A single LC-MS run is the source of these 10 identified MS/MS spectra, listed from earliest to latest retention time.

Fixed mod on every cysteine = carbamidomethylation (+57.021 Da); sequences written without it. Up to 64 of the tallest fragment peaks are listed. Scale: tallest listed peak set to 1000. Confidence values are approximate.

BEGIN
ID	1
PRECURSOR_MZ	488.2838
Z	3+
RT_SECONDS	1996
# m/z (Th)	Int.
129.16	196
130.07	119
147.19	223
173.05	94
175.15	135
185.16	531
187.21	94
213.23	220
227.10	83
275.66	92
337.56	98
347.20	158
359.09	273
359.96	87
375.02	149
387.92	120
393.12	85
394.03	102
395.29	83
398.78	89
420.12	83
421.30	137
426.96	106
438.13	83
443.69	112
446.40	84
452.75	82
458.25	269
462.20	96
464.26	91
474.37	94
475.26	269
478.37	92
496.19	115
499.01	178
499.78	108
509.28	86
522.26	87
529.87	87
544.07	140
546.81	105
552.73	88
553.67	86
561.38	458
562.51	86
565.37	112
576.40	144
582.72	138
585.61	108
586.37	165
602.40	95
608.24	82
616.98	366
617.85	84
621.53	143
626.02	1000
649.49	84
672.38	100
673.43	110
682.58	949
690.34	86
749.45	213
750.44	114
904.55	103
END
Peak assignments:
y1-H2O+ 129.16
y1+ 147.19
a2+ 185.16
b2+ 213.23
y3+ 347.20
b7++ 395.29
y4+ 462.20
y5+ 561.38
y5+ isotope 562.51
b11++ 602.40
y11-H2O++ 616.98
y11++ 626.02
y12++ 682.58
Best hit: VLEGRPHIVDSIK
Est. probability: 99%
Mass error: -0.5 ppm; Explained intensity: 43%; Cleavages seen: 8 of 12

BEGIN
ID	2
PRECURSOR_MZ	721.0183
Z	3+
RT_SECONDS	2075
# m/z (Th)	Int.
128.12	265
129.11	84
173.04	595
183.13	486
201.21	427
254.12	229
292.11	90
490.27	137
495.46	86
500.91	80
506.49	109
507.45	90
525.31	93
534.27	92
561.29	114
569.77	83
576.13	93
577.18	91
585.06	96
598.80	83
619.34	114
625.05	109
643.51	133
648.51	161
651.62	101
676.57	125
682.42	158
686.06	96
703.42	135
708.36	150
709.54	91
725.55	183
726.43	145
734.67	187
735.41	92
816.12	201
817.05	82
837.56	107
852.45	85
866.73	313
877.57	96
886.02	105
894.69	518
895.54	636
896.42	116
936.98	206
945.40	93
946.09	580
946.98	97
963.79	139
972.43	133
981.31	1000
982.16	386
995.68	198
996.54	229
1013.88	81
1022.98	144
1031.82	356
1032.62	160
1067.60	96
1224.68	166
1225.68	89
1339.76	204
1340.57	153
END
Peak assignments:
a2+ 173.04
b2-H2O+ 183.13
b2+ 201.21
y5+ or y15+++ 490.27
y11++ 534.27
y6+ 561.29
y12++ 569.77
y7+ 708.36
y7+ isotope 709.54
y15++ 734.67
y16++ 816.12
y8+ 837.56
y17++ 866.73
y9-NH3+ 877.57
y9+ 894.69
y19++ 945.40
y20++ 981.31
y10+ 995.68
a10+ 996.54
y21++ 1031.82
y13+ 1224.68
y13+ isotope 1225.68
y14+ 1339.76
y14+ isotope 1340.57
Best hit: VTATGTYQDSAATGEFAGTKGK
Est. probability: 99%
Mass error: -0.2 ppm; Explained intensity: 50%; Cleavages seen: 15 of 21

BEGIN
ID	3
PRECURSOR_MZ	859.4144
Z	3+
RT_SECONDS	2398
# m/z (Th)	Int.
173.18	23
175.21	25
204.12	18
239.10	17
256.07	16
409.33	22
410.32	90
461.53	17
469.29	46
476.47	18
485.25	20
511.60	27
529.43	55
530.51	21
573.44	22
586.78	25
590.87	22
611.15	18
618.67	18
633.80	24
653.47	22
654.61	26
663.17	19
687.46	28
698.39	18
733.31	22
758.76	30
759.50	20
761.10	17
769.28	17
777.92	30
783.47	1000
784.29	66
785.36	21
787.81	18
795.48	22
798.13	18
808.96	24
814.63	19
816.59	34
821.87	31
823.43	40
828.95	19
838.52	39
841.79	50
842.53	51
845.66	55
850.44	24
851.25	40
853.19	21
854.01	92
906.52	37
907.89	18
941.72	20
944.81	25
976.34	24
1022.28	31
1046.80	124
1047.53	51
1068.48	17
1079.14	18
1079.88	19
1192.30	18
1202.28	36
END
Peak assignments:
y1+ 175.21
y6++ 410.32
y20+++ 783.47
b19++ 1022.28
y18++ 1046.80
Best hit: GGDVRPIVQEQAAFSSDREQACR
Est. probability: 90%
Mass error: +0.6 ppm; Explained intensity: 44%; Cleavages seen: 5 of 22

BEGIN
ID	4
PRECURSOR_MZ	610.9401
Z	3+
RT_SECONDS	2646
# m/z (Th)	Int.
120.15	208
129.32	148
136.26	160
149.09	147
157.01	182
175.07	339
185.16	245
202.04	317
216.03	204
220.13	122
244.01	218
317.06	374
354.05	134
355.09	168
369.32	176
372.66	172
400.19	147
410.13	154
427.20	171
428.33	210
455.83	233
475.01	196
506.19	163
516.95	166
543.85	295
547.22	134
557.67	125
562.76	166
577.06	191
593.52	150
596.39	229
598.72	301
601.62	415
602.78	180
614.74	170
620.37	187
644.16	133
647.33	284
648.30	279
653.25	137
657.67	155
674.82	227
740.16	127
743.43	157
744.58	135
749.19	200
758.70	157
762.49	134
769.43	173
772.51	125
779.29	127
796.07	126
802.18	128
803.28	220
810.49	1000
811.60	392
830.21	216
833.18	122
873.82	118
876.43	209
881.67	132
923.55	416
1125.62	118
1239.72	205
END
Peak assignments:
imm F 120.15
imm Y 136.26
y1+ 175.07
b2-NH3+ 185.16
b2+ 202.04
b3+ 317.06
y3-NH3+ 410.13
y3+ 427.20
y10++ 620.37
y5+ 647.33
b13-H2O++ 762.49
y6+ 810.49
y6+ isotope 811.60
y7+ 923.55
y9+ 1125.62
y10+ 1239.72
Best hit: SNDQFNTTIYGYHDR
Est. probability: 99%
Mass error: +0.9 ppm; Explained intensity: 36%; Cleavages seen: 9 of 14

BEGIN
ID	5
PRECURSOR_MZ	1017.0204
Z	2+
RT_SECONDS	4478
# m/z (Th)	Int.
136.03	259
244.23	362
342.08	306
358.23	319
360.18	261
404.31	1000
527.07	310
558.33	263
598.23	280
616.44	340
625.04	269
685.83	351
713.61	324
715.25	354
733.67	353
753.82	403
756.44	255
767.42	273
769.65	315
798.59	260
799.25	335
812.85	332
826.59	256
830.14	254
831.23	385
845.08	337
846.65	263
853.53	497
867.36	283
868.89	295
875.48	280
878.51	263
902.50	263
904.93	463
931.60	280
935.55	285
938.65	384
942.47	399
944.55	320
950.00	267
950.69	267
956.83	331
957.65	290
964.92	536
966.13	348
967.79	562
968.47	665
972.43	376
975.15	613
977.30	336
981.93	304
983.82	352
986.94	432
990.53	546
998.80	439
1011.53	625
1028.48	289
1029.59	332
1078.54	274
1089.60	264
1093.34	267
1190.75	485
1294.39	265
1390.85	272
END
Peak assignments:
y4+ 404.31
y6+ 616.44
b9-NH3+ 826.59
y8+ 875.48
b10+ 944.55
y9+ 990.53
y10+ 1089.60
y11+ 1190.75
y13+ 1390.85
Best hit: ATLNGGESLTVDCVLVATGR
Est. probability: 90%
Mass error: +0.2 ppm; Explained intensity: 17%; Cleavages seen: 7 of 19

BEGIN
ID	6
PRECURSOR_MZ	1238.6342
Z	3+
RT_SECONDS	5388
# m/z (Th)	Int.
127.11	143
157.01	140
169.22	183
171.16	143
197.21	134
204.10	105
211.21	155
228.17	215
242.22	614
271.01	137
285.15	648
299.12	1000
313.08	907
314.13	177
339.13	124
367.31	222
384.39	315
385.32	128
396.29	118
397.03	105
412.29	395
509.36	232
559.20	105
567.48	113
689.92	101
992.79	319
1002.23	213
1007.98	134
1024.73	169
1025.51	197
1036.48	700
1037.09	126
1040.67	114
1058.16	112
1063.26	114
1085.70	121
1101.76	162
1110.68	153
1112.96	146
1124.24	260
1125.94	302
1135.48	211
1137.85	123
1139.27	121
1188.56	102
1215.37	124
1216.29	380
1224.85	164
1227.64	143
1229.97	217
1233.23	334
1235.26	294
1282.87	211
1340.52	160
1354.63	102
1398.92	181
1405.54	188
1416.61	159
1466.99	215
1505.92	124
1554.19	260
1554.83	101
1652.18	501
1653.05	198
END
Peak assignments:
b3+ 242.22
b4+ 313.08
b5+ 412.29
b6+ 509.36
y13++ 689.92
y30+++ or b11+ 1036.48
y32+++ 1101.76
y36+++ 1215.37
y25++ 1282.87
y27++ 1405.54
b29++ 1416.61
y30++ 1554.19
y32++ 1652.18
Best hit: AIGAVPVPTVMNGGGFGPTGNDYYGNVLLATPQGPRR
Est. probability: 90%
Mass error: +0.6 ppm; Explained intensity: 31%; Cleavages seen: 10 of 36

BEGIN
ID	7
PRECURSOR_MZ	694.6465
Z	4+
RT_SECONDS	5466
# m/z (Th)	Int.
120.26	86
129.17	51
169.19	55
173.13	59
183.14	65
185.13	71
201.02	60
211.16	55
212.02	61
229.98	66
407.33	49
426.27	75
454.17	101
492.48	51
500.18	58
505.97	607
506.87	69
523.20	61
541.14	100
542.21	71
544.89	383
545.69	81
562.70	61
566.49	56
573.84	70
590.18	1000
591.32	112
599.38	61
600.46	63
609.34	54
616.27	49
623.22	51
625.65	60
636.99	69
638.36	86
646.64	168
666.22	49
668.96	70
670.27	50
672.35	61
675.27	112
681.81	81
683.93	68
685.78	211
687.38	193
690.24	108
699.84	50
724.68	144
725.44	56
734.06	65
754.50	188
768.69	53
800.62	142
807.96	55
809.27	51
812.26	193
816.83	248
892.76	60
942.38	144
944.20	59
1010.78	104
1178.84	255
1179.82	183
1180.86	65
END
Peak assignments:
b5-NH3+ 500.18
y9++ 505.97
y16+++ 544.89
y11++ 590.18
b6-NH3+ 599.38
y5+ 600.46
b6+ 616.27
y12++ 646.64
y13++ 675.27
b7+ 687.38
precursor-H2O++++ 690.24
y14++ 724.68
y7+ 800.62
y16++ 816.83
y9+ 1010.78
y11+ 1178.84
y11+ isotope 1179.82
Best hit: DNTDAVAKELSPSVGIPAPILSIALKR
Est. probability: 99%
Mass error: +1.0 ppm; Explained intensity: 52%; Cleavages seen: 10 of 26

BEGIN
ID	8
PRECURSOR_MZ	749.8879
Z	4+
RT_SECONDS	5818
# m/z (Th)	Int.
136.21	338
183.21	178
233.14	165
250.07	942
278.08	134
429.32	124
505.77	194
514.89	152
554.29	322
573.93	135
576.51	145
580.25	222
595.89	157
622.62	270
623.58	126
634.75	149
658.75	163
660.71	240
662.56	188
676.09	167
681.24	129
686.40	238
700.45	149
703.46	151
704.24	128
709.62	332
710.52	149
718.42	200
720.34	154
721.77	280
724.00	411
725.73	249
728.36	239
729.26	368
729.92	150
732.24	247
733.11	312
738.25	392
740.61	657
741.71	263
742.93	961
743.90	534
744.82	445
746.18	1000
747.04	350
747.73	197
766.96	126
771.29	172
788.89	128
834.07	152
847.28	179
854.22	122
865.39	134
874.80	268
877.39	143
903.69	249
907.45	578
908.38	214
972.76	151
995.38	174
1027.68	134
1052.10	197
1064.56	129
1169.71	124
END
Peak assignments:
imm Y 136.21
a2+ 250.07
b2+ 278.08
y4+ 554.29
b10++ 595.89
y5+ 740.61
y5+ isotope 741.71
y14++ 847.28
b15++ 865.39
y23+++ 907.45
y9+ 1169.71
Best hit: NYPSLDSVWKNPLLTVEATQWLHER
Est. probability: 90%
Mass error: +1.1 ppm; Explained intensity: 23%; Cleavages seen: 7 of 24

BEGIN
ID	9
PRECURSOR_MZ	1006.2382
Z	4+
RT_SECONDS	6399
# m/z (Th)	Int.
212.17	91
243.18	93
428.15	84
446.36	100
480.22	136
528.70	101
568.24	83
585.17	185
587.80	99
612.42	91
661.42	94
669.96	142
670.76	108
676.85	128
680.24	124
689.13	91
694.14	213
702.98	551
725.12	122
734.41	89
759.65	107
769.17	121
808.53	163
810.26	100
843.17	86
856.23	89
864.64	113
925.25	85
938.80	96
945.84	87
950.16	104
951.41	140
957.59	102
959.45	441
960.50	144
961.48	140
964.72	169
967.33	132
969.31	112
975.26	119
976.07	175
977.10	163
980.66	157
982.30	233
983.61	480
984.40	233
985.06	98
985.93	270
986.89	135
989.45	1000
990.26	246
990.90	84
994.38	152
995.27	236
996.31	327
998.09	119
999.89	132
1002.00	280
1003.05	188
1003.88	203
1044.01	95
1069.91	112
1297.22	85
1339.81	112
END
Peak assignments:
b4++ 243.18
y8++ 480.22
b11++ 669.96
y12++ 702.98
y6+ 734.41
y13++ 759.65
y15++ 864.64
y8+ 959.45
y8+ isotope 960.50
b17++ 969.31
precursor-H2O++++ 1002.00
Best hit: DTMHQQQWLAVIEELGGTEGALPIPNSFPQSEENQK
Est. probability: 90%
Mass error: +1.8 ppm; Explained intensity: 21%; Cleavages seen: 8 of 35

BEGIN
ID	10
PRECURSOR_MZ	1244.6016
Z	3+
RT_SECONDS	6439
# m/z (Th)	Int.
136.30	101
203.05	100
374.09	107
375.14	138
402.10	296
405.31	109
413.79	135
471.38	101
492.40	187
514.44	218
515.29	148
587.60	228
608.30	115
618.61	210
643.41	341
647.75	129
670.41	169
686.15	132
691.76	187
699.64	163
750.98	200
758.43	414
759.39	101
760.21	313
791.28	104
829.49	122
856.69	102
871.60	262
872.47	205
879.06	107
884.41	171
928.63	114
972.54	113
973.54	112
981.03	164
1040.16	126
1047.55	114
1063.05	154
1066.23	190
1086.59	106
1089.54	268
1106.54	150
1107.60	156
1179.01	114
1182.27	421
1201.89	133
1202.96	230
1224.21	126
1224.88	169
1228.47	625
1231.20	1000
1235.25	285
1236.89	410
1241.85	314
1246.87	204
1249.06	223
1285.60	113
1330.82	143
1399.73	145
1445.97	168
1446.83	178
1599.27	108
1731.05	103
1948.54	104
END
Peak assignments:
imm Y 136.30
y3+ 402.10
y5+ 587.60
b12++ 618.61
y7+ 758.43
y7+ isotope 759.39
y8+ 871.60
y9+ 972.54
y30+++ 1040.16
b11+ 1106.54
y34-H2O+++ 1182.27
b23++ 1201.89
y24++ 1249.06
y13+ 1330.82
Best hit: LGEADEIAHAVEYLASDEAGFVNGSTLTINGGQHFV
Est. probability: 90%
Mass error: +2.1 ppm; Explained intensity: 23%; Cleavages seen: 9 of 35

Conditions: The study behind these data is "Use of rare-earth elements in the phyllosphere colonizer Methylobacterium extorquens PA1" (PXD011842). Species: Methylorubrum extorquens PA1. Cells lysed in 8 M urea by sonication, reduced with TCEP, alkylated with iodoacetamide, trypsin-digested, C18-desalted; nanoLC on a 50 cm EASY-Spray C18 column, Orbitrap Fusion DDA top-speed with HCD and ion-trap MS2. The sample: strain: PA1; material: bacterial cells; setting: in planta (Arabidopsis thaliana phyllosphere). Proteins were subjected to digestion with trypsin. The spectra come from Orbitrap Fusion, and fragmentation was by HCD. MS2 resolution: low (0.5 m/z tolerance).